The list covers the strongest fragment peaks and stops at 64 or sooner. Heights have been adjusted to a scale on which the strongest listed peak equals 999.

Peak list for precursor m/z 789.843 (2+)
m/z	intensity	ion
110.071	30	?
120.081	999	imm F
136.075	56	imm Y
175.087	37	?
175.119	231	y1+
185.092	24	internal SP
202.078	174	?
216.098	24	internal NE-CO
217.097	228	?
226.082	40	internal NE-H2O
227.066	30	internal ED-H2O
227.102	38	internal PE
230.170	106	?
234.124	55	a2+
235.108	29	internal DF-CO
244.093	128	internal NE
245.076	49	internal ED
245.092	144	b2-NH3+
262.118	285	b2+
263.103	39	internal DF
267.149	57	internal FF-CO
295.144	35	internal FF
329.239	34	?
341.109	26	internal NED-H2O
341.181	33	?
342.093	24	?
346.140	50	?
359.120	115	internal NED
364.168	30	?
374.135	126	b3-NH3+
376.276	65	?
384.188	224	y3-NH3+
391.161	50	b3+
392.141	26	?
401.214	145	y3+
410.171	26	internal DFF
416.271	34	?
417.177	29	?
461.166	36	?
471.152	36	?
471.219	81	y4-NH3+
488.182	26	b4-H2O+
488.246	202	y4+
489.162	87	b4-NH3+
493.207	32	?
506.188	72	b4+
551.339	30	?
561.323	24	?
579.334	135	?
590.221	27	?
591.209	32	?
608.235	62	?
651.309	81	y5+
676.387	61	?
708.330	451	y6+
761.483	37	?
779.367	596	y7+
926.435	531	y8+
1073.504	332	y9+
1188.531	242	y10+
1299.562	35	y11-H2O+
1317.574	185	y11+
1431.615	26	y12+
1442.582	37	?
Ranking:
#1 FNEDFFAGYSPER 0.99
Modified residues: none; Explained intensity: 80%; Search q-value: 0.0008; Protein: Nucleotide sugar dehydrogenase (EU348_16750, A0A411DQT2)

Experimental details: Sample organism: Chryseobacterium sp. P567. Conditions of this sample: strain: WX1; material: cells; time: 24 h; medium: doxycycline degradation medium. Enzyme: trypsin. The instrument in this experiment was Orbitrap Exploris 480; ions were fragmented by HCD.